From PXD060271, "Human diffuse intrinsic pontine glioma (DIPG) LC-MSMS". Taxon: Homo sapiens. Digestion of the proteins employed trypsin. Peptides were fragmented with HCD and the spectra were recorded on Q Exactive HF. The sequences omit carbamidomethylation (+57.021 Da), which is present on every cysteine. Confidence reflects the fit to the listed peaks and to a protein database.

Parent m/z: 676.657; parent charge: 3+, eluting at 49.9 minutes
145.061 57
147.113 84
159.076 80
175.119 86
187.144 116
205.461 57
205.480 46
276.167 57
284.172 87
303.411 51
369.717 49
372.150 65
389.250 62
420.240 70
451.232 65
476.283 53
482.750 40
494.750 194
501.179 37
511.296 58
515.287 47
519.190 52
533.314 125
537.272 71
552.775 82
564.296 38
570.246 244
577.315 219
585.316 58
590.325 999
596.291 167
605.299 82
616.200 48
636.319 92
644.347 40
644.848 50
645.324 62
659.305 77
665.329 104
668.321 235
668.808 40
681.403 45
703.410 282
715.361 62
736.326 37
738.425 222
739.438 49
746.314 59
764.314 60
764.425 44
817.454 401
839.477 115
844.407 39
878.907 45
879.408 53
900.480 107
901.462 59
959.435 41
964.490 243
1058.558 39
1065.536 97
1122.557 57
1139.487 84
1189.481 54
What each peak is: y_1 (147.113); y_2 (284.172); y_4 (511.296); y_6 (681.403); y_7 (738.425); y_7(2+) (369.717); y_8 (839.477); y_8(2+) (420.240); y_16(2+) (878.907); b_2 (159.076); b_5 (515.287); b_7 (715.361); b_8 (844.407); b_9 (959.435); b_11 (1189.481); y_16(2+) isotope (879.408)
ID: SAIKDAEEDDDTGGINLHK - very strong
Modifications: none
Elemental formula: C83H134N24O35
Share of listed intensity explained: 17%
Backbone bonds with an ion: 12 of 18
Taxon: Homo sapiens
Precursor neutral mass: 2026.949 Da